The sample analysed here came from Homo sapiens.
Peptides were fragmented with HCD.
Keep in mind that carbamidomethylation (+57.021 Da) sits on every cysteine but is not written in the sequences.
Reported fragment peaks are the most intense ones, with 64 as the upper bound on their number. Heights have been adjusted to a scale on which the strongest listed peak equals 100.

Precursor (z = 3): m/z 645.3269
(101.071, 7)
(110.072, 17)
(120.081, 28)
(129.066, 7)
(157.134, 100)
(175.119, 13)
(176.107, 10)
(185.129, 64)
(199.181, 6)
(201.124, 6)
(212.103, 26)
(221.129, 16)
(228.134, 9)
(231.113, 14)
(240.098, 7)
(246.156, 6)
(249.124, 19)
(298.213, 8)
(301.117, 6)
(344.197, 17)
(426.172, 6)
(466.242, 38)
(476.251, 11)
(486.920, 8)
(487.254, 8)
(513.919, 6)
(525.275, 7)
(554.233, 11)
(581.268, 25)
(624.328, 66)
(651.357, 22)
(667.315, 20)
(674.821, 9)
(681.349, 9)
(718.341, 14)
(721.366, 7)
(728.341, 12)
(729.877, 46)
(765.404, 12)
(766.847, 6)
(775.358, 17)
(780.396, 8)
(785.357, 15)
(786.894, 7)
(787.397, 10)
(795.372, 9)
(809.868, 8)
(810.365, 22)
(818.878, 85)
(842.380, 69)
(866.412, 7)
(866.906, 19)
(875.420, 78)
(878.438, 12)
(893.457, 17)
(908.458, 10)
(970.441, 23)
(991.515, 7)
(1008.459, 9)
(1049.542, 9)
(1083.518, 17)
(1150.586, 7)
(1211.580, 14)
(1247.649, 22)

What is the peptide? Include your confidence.
ALISNSHQLQGGFDGYAR
Conf.: 99%
Other candidates: none close

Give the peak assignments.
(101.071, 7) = immonium Q
(110.072, 17) = immonium H
(120.081, 28) = immonium F
(129.066, 7) = none
(157.134, 100) = a2
(175.119, 13) = y1
(176.107, 10) = none
(185.129, 64) = b2
(199.181, 6) = none
(201.124, 6) = internal IS
(212.103, 26) = none
(221.129, 16) = none
(228.134, 9) = none
(231.113, 14) = none
(240.098, 7) = none
(246.156, 6) = y2
(249.124, 19) = none
(298.213, 8) = b3
(301.117, 6) = none
(344.197, 17) = none
(426.172, 6) = internal SNSH
(466.242, 38) = y4
(476.251, 11) = none
(486.920, 8) = none
(487.254, 8) = none
(513.919, 6) = none
(525.275, 7) = none
(554.233, 11) = none
(581.268, 25) = y5
(624.328, 66) = none
(651.357, 22) = none
(667.315, 20) = none
(674.821, 9) = y12 2+
(681.349, 9) = none
(718.341, 14) = y13 2+
(721.366, 7) = none
(728.341, 12) = y6
(729.877, 46) = none
(765.404, 12) = none
(766.847, 6) = y14-NH3 2+
(775.358, 17) = y14 2+
(780.396, 8) = none
(785.357, 15) = y7
(786.894, 7) = none
(787.397, 10) = none
(795.372, 9) = none
(809.868, 8) = y15-H2O 2+
(810.365, 22) = y15-NH3 2+
(818.878, 85) = y15 2+
(842.380, 69) = y8
(866.412, 7) = y16-H2O 2+
(866.906, 19) = y16-NH3 2+
(875.420, 78) = y16 2+
(878.438, 12) = none
(893.457, 17) = none
(908.458, 10) = none
(970.441, 23) = y9
(991.515, 7) = none
(1008.459, 9) = none
(1049.542, 9) = none
(1083.518, 17) = y10
(1150.586, 7) = none
(1211.580, 14) = y11
(1247.649, 22) = none

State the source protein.
Transcription factor Maf (MAF, O75444), residues 116 to 133.

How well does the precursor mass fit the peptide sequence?
The error is +7.6 ppm, given a calculated m/z of 645.3220.

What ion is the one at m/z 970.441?
Peak m/z 970.441 -> y9: the last 9 residues (QGGFDGYAR), charge 1+.

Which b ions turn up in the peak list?
b2 and b3.